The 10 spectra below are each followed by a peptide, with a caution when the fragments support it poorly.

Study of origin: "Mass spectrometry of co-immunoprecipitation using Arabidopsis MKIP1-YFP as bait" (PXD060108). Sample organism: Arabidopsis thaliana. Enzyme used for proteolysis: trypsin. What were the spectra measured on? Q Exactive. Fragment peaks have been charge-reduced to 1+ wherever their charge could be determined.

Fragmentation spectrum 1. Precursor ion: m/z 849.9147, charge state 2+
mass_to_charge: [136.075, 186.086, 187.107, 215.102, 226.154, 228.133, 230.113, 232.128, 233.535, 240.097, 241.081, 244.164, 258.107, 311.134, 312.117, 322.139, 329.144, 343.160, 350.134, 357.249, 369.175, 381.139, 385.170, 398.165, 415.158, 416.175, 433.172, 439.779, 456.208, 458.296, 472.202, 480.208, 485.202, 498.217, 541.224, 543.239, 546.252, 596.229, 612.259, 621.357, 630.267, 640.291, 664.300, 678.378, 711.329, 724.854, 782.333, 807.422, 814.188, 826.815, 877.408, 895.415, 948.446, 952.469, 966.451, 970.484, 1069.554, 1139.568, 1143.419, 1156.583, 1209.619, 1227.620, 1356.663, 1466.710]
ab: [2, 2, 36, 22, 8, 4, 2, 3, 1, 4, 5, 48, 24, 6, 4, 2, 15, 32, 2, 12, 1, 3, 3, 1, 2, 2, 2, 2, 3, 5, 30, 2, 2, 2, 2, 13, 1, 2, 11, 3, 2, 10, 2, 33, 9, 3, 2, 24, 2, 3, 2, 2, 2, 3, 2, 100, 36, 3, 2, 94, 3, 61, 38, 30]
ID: DVQEASVYEGYTLPK [almost certain]
PTMs: none
Explained intensity: 90%
What each peak is:
- 136.075: imm(Y)
- 187.107: a(2)
- 215.102: b(2)
- 226.154: y(2)-H2O
- 228.133: internal-VQ
- 230.113: internal-QE-CO
- 240.097: internal-QE-H2O
- 244.164: y(2)
- 258.107: internal-QE
- 311.134: internal-QEA-H2O
- 322.139: internal-GYT
- 329.144: internal-QEA
- 343.160: b(3)
- 350.134: internal-YEG
- 357.249: y(3)
- 416.175: internal-QEAS
- 458.296: y(4)
- 472.202: b(4)
- 543.239: b(5)
- 612.259: b(6)-H2O
- 621.357: y(5)
- 630.267: b(6)
- 678.378: y(6)
- 711.329: b(7)-H2O
- 807.422: y(7)
- 952.469: y(8)-H2O
- 970.484: y(8)
- 1069.554: y(9)
- 1156.583: y(10)
- 1209.619: y(11)-H2O
- 1227.620: y(11)
- 1356.663: y(12)
- 1466.710: y(13)-H2O

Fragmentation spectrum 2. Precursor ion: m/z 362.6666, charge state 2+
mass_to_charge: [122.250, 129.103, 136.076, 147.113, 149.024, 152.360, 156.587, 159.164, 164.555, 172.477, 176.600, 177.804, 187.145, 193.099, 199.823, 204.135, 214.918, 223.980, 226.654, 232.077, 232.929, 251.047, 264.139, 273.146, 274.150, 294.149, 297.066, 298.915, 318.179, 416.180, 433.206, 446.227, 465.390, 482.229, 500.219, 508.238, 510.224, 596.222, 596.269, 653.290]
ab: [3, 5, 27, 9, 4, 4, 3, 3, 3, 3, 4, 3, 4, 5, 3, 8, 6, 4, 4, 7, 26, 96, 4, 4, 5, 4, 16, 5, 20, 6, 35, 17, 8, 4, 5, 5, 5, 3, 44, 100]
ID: AGYDNGK [almost certain]
PTMs: none
Explained intensity: 49%
What each peak is:
- 129.103: y(1)-H2O
- 136.076: imm(Y)
- 147.113: y(1)
- 204.135: y(2)
- 318.179: y(3)
- 416.180: y(4)-NH3
- 433.206: y(4)
- 596.269: y(5)
- 653.290: y(6)

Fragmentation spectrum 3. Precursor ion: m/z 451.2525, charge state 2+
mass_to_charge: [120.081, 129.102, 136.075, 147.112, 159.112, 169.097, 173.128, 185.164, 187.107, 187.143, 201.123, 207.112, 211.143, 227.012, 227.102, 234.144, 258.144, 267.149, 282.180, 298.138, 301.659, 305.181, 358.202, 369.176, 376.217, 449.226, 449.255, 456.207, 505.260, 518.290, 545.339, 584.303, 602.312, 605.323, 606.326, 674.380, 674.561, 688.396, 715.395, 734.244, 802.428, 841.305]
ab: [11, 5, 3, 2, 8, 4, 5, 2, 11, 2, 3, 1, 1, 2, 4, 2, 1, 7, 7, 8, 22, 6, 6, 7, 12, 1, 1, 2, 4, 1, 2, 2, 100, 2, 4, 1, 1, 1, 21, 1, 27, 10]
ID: VSLPEAASK [almost certain]
PTMs: none
Explained intensity: 83%
What each peak is:
- 129.102: y(1)-H2O
- 147.112: y(1)
- 159.112: a(2)
- 169.097: b(2)-H2O
- 173.128: internal-SL-CO
- 187.107: b(2)
- 201.123: internal-SL
- 211.143: internal-LP
- 227.102: internal-PE
- 234.144: y(2)
- 282.180: b(3)-H2O
- 298.138: internal-PEA
- 301.659: y(6)^2
- 305.181: y(3)
- 358.202: y(7)^2
- 369.176: internal-PEAA
- 376.217: y(4)
- 456.207: internal-PEAAS
- 505.260: y(5)
- 584.303: y(6)-H2O
- 602.312: y(6)
- 715.395: y(7)
- 802.428: y(8)

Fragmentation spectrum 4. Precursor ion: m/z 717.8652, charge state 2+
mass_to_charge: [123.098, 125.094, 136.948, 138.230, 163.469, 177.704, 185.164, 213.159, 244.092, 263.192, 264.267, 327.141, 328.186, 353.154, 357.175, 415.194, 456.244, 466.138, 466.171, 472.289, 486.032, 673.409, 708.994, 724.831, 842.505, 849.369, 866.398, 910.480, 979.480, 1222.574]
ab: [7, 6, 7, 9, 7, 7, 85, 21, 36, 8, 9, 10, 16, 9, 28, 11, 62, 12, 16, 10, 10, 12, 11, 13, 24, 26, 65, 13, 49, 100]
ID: VIDQIQSNNFEK [highly likely]
PTMs: none
Explained intensity: 70%
What each peak is:
- 185.164: a(2)
- 213.159: b(2)
- 244.092: internal-DQ
- 328.186: b(3)
- 357.175: internal-IDQ
- 456.244: b(4)
- 849.369: y(7)-NH3
- 866.398: y(7)
- 979.480: y(8)
- 1222.574: y(10)

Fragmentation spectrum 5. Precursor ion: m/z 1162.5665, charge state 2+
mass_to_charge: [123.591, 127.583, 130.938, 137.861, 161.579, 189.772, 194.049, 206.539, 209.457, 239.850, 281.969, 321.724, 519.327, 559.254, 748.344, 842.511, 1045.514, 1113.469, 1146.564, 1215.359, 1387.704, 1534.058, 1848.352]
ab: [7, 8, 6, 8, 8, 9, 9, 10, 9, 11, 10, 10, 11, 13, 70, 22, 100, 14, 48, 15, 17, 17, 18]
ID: TYNTAADSLLQTPTVDSENGVK [about even]
What each peak is:
- 748.344: y(7)
- 1045.514: y(10)
- 1146.564: y(11)
- 1387.704: y(13)

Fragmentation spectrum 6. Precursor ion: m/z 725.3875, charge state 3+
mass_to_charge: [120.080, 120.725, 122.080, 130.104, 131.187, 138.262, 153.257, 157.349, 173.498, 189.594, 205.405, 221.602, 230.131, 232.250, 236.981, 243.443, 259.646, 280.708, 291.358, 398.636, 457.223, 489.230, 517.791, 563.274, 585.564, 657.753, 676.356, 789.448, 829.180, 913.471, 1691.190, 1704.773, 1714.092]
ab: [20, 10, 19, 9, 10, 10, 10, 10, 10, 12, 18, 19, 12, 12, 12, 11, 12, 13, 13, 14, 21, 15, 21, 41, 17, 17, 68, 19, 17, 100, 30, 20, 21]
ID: NPVFVENLPVEFILTTDAR [about even]
What each peak is:
- 120.080: imm(F)
- 563.274: y(5)
- 676.356: y(6)
- 789.448: y(7)
- 913.471: b(8)

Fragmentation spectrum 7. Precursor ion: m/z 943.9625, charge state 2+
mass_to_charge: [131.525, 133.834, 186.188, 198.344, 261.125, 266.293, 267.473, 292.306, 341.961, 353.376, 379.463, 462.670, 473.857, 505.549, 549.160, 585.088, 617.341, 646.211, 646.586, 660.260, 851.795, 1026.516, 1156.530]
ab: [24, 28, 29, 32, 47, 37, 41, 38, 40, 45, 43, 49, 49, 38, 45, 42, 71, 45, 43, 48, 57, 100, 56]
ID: LM(ox)AEEASLPNASDQGLPK [about even]
What each peak is:
- 261.125: b(2)
- 1026.516: y(10)

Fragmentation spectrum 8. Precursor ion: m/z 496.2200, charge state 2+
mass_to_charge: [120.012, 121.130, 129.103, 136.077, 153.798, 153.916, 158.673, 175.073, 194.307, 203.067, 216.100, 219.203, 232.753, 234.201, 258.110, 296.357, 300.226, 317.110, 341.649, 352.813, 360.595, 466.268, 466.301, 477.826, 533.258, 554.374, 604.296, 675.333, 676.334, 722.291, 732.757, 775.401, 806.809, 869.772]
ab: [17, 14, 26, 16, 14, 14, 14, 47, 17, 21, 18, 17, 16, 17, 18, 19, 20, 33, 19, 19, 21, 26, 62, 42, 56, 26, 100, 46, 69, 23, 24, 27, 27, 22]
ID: SDNAAADAEK [highly likely]
PTMs: none
Explained intensity: 36%
What each peak is:
- 129.103: y(1)-H2O
- 175.073: a(2)
- 203.067: b(2)
- 258.110: internal-AAD
- 317.110: b(3)
- 533.258: y(5)
- 604.296: y(6)
- 675.333: y(7)

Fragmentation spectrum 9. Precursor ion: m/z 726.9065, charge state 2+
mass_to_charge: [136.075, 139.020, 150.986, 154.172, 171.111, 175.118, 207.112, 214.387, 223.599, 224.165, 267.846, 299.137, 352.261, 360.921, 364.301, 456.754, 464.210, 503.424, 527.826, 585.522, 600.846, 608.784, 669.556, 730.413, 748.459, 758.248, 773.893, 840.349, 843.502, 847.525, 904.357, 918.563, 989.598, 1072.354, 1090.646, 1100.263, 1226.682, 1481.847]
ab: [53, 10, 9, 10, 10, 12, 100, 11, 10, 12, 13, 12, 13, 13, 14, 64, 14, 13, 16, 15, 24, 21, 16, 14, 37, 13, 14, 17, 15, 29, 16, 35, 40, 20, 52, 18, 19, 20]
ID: AYQTAAVLFEVLK [highly likely]
PTMs: none
Explained intensity: 47%
What each peak is:
- 136.075: imm(Y)
- 171.111: internal-AV
- 207.112: a(2)
- 464.210: b(4)
- 600.846: y(11)-H2O^2
- 748.459: y(6)
- 847.525: y(7)
- 918.563: y(8)
- 989.598: y(9)
- 1090.646: y(10)

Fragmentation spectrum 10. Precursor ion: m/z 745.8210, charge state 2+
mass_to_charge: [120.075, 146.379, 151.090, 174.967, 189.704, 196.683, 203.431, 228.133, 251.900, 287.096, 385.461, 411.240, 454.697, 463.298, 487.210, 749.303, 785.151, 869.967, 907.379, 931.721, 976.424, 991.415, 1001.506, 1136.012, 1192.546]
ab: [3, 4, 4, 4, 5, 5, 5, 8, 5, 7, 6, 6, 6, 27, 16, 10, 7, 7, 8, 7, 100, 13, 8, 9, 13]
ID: GGGDDIGGLDSGEGER [about even]
What each peak is:
- 228.133: internal-IGG
- 287.096: b(4)
- 749.303: y(7)
- 976.424: y(10)